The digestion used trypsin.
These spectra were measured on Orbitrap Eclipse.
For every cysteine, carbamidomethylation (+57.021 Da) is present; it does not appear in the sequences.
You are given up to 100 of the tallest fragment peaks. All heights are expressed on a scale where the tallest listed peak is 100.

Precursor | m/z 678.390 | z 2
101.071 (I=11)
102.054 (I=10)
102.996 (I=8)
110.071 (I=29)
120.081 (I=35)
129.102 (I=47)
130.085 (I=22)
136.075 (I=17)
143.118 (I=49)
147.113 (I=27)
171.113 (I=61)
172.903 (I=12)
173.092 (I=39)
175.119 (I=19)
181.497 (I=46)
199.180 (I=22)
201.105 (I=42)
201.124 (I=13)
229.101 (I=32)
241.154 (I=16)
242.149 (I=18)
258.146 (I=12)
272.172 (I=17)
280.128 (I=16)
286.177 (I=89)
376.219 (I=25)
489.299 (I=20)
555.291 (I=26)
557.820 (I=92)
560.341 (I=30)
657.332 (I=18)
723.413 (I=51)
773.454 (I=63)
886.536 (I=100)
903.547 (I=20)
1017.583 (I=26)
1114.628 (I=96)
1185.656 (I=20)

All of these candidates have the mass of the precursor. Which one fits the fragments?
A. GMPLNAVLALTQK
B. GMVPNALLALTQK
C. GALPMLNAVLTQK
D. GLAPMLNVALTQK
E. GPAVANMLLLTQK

Selected: D, GLAPMLNVALTQK. Matched b and y ions per candidate: 4 for A, 4 for B, 9 for C, 12 for D and 3 for E.

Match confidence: almost certain
Fragment matches:
  101.071 imm(Q)
  129.102 y1-H2O
  130.085 y1-NH3
  143.118 a2
  147.113 y1
  171.113 b2
  201.105 int PM-CO
  229.101 int PM
  242.149 b3
  258.146 y2-NH3
  286.177 int ALT
  376.219 y3
  489.299 y4
  557.820 y10++
  560.341 y5
  773.454 y7
  886.536 y8
  1017.583 y9
  1114.628 y10
  1185.656 y11